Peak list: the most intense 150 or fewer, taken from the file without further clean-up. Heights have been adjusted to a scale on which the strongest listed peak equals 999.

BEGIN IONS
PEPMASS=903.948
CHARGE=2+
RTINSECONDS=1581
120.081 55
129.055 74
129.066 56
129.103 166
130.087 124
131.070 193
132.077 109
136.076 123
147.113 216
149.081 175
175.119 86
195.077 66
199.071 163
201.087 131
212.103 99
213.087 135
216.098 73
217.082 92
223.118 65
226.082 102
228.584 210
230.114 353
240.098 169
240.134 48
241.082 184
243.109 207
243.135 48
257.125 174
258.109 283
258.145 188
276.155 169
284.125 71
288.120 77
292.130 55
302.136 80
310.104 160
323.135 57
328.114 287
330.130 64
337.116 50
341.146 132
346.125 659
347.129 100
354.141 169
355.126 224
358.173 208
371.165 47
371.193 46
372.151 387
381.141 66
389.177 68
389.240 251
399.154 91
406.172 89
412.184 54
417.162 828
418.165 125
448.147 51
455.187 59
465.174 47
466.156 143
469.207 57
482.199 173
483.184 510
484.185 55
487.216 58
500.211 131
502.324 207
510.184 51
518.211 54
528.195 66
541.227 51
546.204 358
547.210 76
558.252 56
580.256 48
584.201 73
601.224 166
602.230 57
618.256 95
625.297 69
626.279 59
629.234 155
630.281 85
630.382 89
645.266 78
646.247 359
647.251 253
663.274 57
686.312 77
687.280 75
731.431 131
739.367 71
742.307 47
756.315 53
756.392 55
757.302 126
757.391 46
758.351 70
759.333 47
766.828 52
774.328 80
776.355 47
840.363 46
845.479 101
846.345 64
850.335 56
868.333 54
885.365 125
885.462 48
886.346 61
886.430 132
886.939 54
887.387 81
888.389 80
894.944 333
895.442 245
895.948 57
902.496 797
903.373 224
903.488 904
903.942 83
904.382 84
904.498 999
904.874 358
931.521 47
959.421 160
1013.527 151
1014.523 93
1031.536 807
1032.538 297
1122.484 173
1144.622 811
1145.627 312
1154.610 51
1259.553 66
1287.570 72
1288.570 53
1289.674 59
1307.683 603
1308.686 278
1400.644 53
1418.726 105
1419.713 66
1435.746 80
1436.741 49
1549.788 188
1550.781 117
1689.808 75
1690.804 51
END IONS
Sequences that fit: {"QENQYLEGNTQLLEK": "99%"}
Elemental formula: C77H123N21O29; Theoretical neutral mass: 1805.8796 Da; Residues whose order the peaks leave open: Q1-E2, E7-G8
Fragment ions: 1144.622 y10, 1031.536 y9, 1307.683 y11, 483.184 b4-NH3, 372.151 b3, 646.247 b5-NH3, 230.114 a2, 894.944 precursor-H2O++, 1145.627 y10 isotope, 1032.538 y9 isotope, 258.109 b2, 1308.686 y11 isotope, 647.251 b5-NH3 isotope, 389.240 y3, 895.442 precursor-H2O++ isotope, 355.126 b3-NH3, 147.113 y1, 243.109 internal-NQ, 502.324 y4, 258.145 y2-H2O, 1549.788 y13, 241.082 b2-NH3, 482.199 b4-H2O, 354.141 b3-H2O, 276.155 y2, 240.098 b2-H2O, 129.103 y1-H2O, 1013.527 y9-H2O, 731.431 y6, 500.211 b4, 130.087 y1-NH3, 136.076 imm(Y), 1550.781 y13 isotope, 1418.726 y12-NH3, 845.479 y7, 1014.523 y9-H2O isotope, 406.172 internal-NQY, 630.382 y5, 903.942 precursor++, 887.387 b7-H2O, 888.389 b7-H2O isotope, 1435.746 y12, 645.266 b5-H2O, 216.098 internal-NT, 1287.570 b11-H2O, 758.351 b6-H2O, 1289.674 y11-H2O, 663.274 b5, 895.948 precursor-H2O++ 2nd isotope, 292.130 internal-QY, 484.185 b4-NH3 isotope, 1288.570 b11-H2O isotope, 1400.644 b12-H2O, 1436.741 y12 isotope, 243.135 internal-LE, 885.462 y8-NH3, 776.355 b6, 759.333 b6-NH3

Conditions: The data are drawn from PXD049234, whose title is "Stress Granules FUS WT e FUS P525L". Sample source (organism): Homo sapiens. The sample: material: stress granule immunoprecipitate; genotype: FUS P525L; treatment: anti-GFP pull-down (GFP-G3BP1); stress: sodium arsenite 0.5 mM. Enzyme: trypsin. Instrument: Orbitrap Exploris 480 (fragmentation by HCD).